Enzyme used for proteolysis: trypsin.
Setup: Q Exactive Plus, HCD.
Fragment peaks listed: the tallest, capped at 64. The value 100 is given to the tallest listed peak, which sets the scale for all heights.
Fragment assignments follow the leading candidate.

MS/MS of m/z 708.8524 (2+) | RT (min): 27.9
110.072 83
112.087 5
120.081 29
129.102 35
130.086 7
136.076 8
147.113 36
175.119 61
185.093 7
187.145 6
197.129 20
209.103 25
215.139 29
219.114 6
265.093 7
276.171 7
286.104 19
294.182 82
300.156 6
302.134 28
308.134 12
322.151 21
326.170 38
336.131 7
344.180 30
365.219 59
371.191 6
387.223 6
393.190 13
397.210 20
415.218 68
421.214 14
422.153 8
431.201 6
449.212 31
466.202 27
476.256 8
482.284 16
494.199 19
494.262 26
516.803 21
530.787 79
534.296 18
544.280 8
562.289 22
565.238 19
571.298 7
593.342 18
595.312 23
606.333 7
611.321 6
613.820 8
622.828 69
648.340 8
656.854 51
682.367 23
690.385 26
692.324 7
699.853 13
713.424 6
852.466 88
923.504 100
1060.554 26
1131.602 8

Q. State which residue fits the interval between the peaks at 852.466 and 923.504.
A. The two peaks differ by 71.038; this matches alanine (A), residue mass 71.037.

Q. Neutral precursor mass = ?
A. Multiplying (m/z − 1.00728) by 2 gives a neutral mass of 1415.690 Da.

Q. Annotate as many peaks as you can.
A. 175.119 [y1 +R], 482.284 [y4 +LGH], 611.321 [y5 +E], 682.367 [y6 +A], 852.466 [y8 +GL], 923.504 [y9 +A], 1060.554 [y10 +H], 530.787 [y10++], 1131.602 [y11 +A], 622.828 [y12++ +P[Oxidation]], 286.104 [b3 +GDP[Oxidation]], 494.199 [b5 +AH], 565.238 [b6 +A], 613.820 [y12-H2O++], 466.202 [a5], 699.853 [prec-H2O++], 300.156 [internal ELG], 322.151 [internal P[Oxidation]AH], 371.191 [internal GLAE], 393.190 [internal P[Oxidation]AHA], 110.072 [imm(H)], 112.087 [imm(R-NH3)]

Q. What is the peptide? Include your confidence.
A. GDP[Oxidation]AHAGLAELGHR
Est. probability: 0.90
Not ruled out: none close

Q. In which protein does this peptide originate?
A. Pre-B-cell leukemia transcription factor-interacting protein 1 (PBXIP1, Q96AQ6), residues 422 to 435.

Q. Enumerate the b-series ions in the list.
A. b3, b5 and b6.

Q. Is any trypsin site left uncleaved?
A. Missed sites: 0.

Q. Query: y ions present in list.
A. y1, y4, y5, y6, y8, y9, y10, y11 and y12.